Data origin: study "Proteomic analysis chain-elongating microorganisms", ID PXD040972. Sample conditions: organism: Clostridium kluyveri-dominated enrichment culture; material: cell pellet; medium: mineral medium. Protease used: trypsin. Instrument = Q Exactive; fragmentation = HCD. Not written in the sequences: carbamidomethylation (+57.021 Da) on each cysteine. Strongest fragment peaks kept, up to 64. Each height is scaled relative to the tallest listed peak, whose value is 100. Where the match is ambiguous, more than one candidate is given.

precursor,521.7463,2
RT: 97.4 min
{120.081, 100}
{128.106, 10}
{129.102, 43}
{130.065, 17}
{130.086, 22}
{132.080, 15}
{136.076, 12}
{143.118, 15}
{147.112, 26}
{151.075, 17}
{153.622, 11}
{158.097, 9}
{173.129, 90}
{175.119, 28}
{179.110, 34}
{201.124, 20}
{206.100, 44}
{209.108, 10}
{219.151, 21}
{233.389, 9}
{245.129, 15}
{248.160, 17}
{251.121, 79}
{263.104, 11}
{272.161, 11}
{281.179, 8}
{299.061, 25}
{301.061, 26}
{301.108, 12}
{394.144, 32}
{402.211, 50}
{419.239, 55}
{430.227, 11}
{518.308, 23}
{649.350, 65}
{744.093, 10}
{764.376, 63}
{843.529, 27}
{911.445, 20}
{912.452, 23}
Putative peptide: MFDMVPFR (secure)
Theoretical neutral mass: 1041.4776 Da
Precursor mass error: +0.4 ppm
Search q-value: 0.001
Neutral mass: 1041.478 Da
Order taken from the database: P6-F7
Peak identities:
120.081  immonium F
175.119  y1
245.129  int(PF)
251.121  a2
263.104  int(FD)
394.144  b3
402.211  y3-NH3
419.239  y3
518.308  y4
649.350  y5
764.376  y6
911.445  y7